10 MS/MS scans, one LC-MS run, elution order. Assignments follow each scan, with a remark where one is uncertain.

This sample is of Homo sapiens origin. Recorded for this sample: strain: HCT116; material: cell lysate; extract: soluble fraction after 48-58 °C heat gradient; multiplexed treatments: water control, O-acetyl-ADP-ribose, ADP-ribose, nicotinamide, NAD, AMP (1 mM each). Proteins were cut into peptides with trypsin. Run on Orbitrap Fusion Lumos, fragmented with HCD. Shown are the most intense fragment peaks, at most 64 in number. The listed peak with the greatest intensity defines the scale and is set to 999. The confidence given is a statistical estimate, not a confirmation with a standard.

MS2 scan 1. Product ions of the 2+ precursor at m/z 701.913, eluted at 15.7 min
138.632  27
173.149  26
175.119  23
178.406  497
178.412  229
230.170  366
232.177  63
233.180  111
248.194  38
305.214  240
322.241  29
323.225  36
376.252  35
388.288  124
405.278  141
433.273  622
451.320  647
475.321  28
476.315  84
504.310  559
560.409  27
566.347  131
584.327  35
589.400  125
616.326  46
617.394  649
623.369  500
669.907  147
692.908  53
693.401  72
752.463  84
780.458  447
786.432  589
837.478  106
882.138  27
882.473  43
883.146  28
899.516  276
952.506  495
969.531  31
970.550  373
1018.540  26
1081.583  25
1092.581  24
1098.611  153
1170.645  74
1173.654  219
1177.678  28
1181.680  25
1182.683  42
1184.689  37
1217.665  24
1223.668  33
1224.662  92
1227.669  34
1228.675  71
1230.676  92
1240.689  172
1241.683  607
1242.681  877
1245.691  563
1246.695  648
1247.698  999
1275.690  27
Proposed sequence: [+304.2071]-QALYGDK[+304.2071] [confident]
Modifications: a TMTpro tag on the N-terminus and a TMTpro tag on K7; Molecular formula: C51[13C]14H105N11[15N]4O18; Explained intensity: 47%; Cleavages seen: 6 of 6; Observed mass: 1401.811 Da
Assignments: cleaved tag = 305.214; a1 = 405.278; b1 = 433.273; y1 = 451.320; a2 = 476.315; b2 = 504.310; y2 = 566.347; a3 = 589.400; b3 = 617.394; y3 = 623.369; parent-H2O^2 = 692.908; parent-NH3^2 = 693.401; a4 = 752.463; b4 = 780.458; y4 = 786.432; b5 = 837.478; y5 = 899.516; b6 = 952.506; y6 = 970.550

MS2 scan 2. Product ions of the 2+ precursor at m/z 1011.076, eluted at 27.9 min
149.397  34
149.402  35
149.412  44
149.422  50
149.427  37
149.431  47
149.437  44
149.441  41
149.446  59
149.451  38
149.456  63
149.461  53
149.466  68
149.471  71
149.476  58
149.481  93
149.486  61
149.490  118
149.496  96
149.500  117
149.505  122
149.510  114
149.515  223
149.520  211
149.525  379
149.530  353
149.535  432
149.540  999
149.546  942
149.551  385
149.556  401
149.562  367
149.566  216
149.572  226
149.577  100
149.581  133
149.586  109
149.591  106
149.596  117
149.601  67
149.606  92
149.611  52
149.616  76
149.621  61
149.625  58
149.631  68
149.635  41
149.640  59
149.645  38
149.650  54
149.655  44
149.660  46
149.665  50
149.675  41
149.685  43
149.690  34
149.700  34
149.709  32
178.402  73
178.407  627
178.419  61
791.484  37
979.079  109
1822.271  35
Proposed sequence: [+304.2071]-LVHHILQDM[+15.9949]YK[+304.2071] [tentative]
Observed mass: 2020.137 Da
Assignments: b4 = 791.484; parent-CH4SO^2 = 979.079

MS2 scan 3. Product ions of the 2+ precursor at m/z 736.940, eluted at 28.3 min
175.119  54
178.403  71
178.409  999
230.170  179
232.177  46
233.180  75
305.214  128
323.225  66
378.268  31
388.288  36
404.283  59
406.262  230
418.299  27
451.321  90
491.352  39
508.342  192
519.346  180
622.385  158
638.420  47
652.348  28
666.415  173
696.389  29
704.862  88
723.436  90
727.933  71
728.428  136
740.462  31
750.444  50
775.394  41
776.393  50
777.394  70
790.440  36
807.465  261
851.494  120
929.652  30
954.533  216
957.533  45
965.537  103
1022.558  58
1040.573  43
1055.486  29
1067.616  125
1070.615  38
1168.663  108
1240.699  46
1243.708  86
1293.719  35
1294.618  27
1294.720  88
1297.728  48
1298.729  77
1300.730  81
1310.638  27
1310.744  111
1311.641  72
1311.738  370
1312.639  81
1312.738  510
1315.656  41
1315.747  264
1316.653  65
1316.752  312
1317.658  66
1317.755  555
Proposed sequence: [+304.2071]-TLFGQNGK[+304.2071] [confident]
Modifications: a TMTpro tag on the N-terminus and a TMTpro tag on K8; Molecular formula: C54[13C]14H111N13[15N]4O18; Explained intensity: 33%; Cleavages seen: 7 of 7; Observed mass: 1471.865 Da
Assignments: cleaved tag = 305.214; a1 = 378.268; b1 = 406.262; y1 = 451.321; a2 = 491.352; y2 = 508.342; b2 = 519.346; y3 = 622.385; a3 = 638.420; b3 = 666.415; b4 = 723.436; parent-H2O^2 = 727.933; parent-NH3^2 = 728.428; y4 = 750.444; y5-NH3 = 790.440; y5 = 807.465; b5 = 851.494; y6 = 954.533; b6 = 965.537; b7 = 1022.558; y7 = 1067.616

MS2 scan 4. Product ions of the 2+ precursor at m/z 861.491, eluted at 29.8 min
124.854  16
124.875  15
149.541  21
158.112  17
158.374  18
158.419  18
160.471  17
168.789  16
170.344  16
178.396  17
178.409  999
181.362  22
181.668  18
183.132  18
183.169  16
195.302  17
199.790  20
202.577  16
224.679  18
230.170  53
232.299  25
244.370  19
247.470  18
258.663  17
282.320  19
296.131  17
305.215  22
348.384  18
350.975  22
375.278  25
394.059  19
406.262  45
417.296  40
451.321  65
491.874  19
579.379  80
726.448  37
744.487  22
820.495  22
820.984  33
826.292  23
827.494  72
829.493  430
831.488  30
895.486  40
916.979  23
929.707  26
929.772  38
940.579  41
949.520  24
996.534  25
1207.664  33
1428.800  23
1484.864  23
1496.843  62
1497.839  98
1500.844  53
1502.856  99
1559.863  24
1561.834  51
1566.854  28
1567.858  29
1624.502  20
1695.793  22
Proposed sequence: [+304.2071]-TQM[+15.9949]TLTFQK[+304.2071] [fairly confident]
Modifications: a TMTpro tag on the N-terminus, oxidation on M3 and a TMTpro tag on K9; Molecular formula: C64[13C]14H130N14[15N]4O22S; Explained intensity: 28%; Cleavages seen: 6 of 8; Observed mass: 1720.967 Da
Assignments: cleaved tag = 305.215; b1 = 406.262; y1 = 451.321; y2 = 579.379; y3 = 726.448; y4 = 827.494; parent-CH4SO^2 = 829.493; b5-CH4SO = 831.488; b5 = 895.486; y5 = 940.579; b6 = 996.534; b8-CH4SO = 1207.664

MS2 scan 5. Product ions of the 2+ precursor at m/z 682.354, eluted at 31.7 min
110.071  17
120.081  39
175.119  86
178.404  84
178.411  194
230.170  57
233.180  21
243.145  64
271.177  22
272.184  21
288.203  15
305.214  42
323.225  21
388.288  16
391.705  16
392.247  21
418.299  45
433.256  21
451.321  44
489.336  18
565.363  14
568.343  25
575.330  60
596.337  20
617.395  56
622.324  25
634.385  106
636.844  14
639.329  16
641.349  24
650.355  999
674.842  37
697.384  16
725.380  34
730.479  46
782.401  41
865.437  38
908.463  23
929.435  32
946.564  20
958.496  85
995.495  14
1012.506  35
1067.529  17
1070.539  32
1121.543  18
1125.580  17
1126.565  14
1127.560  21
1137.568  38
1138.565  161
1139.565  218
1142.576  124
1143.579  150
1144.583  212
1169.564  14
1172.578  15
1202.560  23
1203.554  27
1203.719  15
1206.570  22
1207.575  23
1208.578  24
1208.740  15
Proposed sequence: [+304.2071]-SGFEGM[+15.9949]FIR [fairly confident]
Modifications: a TMTpro tag on the N-terminus and oxidation on M6; Molecular formula: C55[13C]7H95N13[15N]2O17S; Explained intensity: 41%; Cleavages seen: 7 of 8; Observed mass: 1362.693 Da
Assignments: Imm-F = 120.081; y1 = 175.119; y2-NH3 = 271.177; y2 = 288.203; cleaved tag = 305.214; b1 = 392.247; a3 = 568.343; y5-CH4SO = 575.330; b3 = 596.337; y5 = 639.329; parent-CH4SO^2 = 650.355; a4 = 697.384; b4 = 725.380; b5 = 782.401; b6-CH4SO = 865.437; y8-CH4SO = 908.463; b6 = 929.435; b7-CH4SO = 1012.506

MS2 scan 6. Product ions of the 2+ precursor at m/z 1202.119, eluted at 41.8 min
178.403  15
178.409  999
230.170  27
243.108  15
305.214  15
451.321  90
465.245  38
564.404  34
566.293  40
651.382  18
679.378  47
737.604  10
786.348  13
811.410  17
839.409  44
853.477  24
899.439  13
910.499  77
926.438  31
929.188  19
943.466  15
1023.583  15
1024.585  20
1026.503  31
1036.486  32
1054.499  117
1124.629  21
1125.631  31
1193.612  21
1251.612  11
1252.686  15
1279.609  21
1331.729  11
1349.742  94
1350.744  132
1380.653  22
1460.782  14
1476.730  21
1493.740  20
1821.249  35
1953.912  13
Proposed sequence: [+304.2071]-C[+57.0215]TLC[+57.0215]SQPGATIGC[+57.0215]EIK[+304.2071] [confident]
Modifications: a TMTpro tag on the N-terminus, carbamidomethylation on C1, carbamidomethylation on C4, carbamidomethylation on C13 and a TMTpro tag on K16; Molecular formula: C88[13C]14H173N23[15N]4O32S3; Explained intensity: 46%; Cleavages seen: 13 of 15; Observed mass: 2402.223 Da
Assignments: cleaved tag = 305.214; y1 = 451.321; b1 = 465.245; y2 = 564.404; b2 = 566.293; a3 = 651.382; b3 = 679.378; a4 = 811.410; b4 = 839.409; y4 = 853.477; y5 = 910.499; b5 = 926.438; y6 = 1023.583; a6 = 1026.503; b6-H2O = 1036.486; b6 = 1054.499; y7 = 1124.629; parent-NH3^2 = 1193.612; a9 = 1251.612; y9 = 1252.686; b9 = 1279.609; y10-H2O = 1331.729; y10 = 1349.742; y10+i = 1350.744; b10 = 1380.653; y11-NH3 = 1460.782; b11 = 1493.740

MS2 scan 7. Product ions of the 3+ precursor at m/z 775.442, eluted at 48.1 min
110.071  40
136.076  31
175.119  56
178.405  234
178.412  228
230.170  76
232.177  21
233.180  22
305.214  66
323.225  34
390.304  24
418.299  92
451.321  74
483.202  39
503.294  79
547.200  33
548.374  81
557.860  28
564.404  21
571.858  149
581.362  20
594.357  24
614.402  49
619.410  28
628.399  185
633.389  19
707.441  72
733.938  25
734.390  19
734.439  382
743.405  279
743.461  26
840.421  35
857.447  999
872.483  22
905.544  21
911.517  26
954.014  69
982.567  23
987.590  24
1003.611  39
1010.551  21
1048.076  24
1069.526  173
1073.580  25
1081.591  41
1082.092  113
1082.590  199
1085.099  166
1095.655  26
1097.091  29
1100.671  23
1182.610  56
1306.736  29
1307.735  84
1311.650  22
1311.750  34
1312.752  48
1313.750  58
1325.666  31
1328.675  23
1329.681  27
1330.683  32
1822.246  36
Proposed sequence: [+304.2071]-LYK[+304.2071]ELPDPQESIQR [confident]
Modifications: a TMTpro tag on the N-terminus and a TMTpro tag on K3; Molecular formula: C92[13C]14H172N22[15N]4O31; Explained intensity: 48%; Cleavages seen: 8 of 13; Observed mass: 2323.304 Da
Assignments: Imm-Y = 136.076; y1 = 175.119; cleaved tag = 305.214; a1 = 390.304; b1 = 418.299; y4 = 503.294; b4^2 = 571.858; b2 = 581.362; b5^2 = 628.399; b7^2 = 734.439; y7-NH3 = 840.421; y7 = 857.447; y12^2 = 872.483; b10^2 = 911.517; y13^2 = 954.014; y9 = 1069.526; y10 = 1182.610; y11 = 1311.650

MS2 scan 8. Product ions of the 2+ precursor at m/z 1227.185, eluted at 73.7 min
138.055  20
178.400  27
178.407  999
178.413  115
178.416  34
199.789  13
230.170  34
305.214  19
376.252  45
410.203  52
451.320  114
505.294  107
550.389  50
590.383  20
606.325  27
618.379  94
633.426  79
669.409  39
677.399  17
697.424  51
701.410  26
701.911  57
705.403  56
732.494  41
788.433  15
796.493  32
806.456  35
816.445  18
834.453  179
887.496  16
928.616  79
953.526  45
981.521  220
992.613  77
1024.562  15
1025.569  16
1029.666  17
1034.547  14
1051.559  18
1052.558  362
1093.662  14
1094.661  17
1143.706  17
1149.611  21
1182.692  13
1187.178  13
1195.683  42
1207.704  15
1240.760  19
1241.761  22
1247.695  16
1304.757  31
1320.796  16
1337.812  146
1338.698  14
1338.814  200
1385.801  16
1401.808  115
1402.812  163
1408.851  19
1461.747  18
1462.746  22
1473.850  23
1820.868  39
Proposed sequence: [+304.2071]-AEISEFAPPNTPVVM[+15.9949]VK[+304.2071] [confident]
Modifications: a TMTpro tag on the N-terminus, oxidation on M15 and a TMTpro tag on K17; Molecular formula: C99[13C]14H183N21[15N]4O32S; Explained intensity: 64%; Cleavages seen: 15 of 16; Observed mass: 2452.355 Da
Assignments: cleaved tag = 305.214; b1 = 376.252; PPNT internal = 410.203; y1 = 451.320; b2 = 505.294; y2 = 550.389; a3 = 590.383; PPNTPV internal = 606.325; b3 = 618.379; y3-CH4SO = 633.426; y10-CH4SO^2 = 669.409; y3 = 697.424; y10^2 = 701.410; b4 = 705.403; y4-CH4SO = 732.494; y4 = 796.493; a5 = 806.456; b5-H2O = 816.445; b5 = 834.453; y6-CH4SO = 928.616; a6 = 953.526; b6 = 981.521; y6 = 992.613; a7 = 1024.562; a7+i = 1025.569; y7-CH4SO = 1029.666; b7-H2O = 1034.547; b7 = 1052.558; y7 = 1093.662; y7+i = 1094.661; y8-CH4SO = 1143.706; b8 = 1149.611; y8 = 1207.704; y9-CH4SO = 1240.760; y9-CH4SO+i = 1241.761; y9 = 1304.757; y10-CH4SO = 1337.812; y10-CH4SO+i = 1338.814; y10 = 1401.808; y10+i = 1402.812; y11-CH4SO = 1408.851; b11 = 1461.747; b11+i = 1462.746

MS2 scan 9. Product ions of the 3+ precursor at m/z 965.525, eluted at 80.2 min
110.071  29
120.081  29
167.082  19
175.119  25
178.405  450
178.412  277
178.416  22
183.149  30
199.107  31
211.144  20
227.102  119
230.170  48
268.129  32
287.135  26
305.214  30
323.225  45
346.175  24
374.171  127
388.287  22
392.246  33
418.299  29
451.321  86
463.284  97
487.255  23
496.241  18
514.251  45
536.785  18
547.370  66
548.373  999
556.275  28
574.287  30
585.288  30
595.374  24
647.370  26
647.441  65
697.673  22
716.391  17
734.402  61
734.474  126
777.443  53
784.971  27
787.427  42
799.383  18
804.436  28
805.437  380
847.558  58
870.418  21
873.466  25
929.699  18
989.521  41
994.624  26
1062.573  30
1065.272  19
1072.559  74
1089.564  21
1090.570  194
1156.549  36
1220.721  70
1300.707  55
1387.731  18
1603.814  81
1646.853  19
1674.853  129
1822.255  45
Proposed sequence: [+304.2071]-SAPSSAPSTPLSTDAPEFLSVPK[+304.2071] [confident]
Modifications: a TMTpro tag on the N-terminus and a TMTpro tag on K23; Molecular formula: C117[13C]14H210N26[15N]4O42; Explained intensity: 69%; Cleavages seen: 17 of 22; Observed mass: 2893.553 Da
Assignments: Imm-F = 120.081; PL-CO internal = 183.149; TP internal = 199.107; PL internal = 211.144; PE internal = 227.102; cleaved tag = 305.214; PEF internal = 374.171; b1 = 392.246; y1 = 451.321; b2 = 463.284; PEFL internal = 487.255; PLSTD internal = 514.251; y2 = 548.373; PEFLS internal = 574.287; PLSTDA internal = 585.288; b4 = 647.370; y3 = 647.441; b5-H2O = 716.391; b5 = 734.402; y4 = 734.474; a6 = 777.443; b6-H2O = 787.427; b6 = 805.437; y5 = 847.558; b8 = 989.521; y6 = 994.624; a9 = 1062.573; b9-H2O = 1072.559; b9 = 1090.570; y8 = 1220.721; b11 = 1300.707; b12 = 1387.731; b14 = 1603.814; a15 = 1646.853; b15 = 1674.853

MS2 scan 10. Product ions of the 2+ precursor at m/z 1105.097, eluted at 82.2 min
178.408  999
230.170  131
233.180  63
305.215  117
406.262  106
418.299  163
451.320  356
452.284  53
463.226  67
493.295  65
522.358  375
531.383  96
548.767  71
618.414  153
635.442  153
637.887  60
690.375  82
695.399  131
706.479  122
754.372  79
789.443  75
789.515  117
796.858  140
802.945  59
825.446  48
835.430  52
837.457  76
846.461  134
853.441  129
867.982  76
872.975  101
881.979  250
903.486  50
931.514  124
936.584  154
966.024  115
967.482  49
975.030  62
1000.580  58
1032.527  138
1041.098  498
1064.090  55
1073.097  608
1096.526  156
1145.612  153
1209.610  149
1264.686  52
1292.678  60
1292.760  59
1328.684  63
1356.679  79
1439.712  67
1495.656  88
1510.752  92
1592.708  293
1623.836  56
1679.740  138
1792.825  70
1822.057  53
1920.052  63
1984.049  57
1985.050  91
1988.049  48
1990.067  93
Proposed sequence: [+304.2071]-TSM[+15.9949]NVNEIFM[+15.9949]AIAK[+304.2071] [confident]
Modifications: a TMTpro tag on the N-terminus, oxidation on M3, oxidation on M10 and a TMTpro tag on K14; Molecular formula: C84[13C]14H163N19[15N]4O29S2; Explained intensity: 47%; Cleavages seen: 12 of 13; Observed mass: 2208.179 Da
Assignments: cleaved tag = 305.215; b1 = 406.262; y1 = 451.320; b2 = 493.295; y2 = 522.358; y3-NH3 = 618.414; y3 = 635.442; b4-CH4SO = 690.375; y4 = 706.479; b4 = 754.372; b5-CH4SO = 789.443; y5-CH4SO = 789.515; a5 = 825.446; b5-H2O = 835.430; b5 = 853.441; b6-CH4SO = 903.486; y6-CH4SO = 936.584; b6 = 967.482; y6 = 1000.580; b7-CH4SO = 1032.527; parent-CH4SO^2 = 1073.097; b7 = 1096.526; b8-CH4SO = 1145.612; b8 = 1209.610; b9-CH4SO = 1292.678; y9-CH4SO = 1292.760; a9 = 1328.684; b9 = 1356.679; b10-CH4SO = 1439.712; b11-CH4SO = 1510.752; b12-CH4SO = 1623.836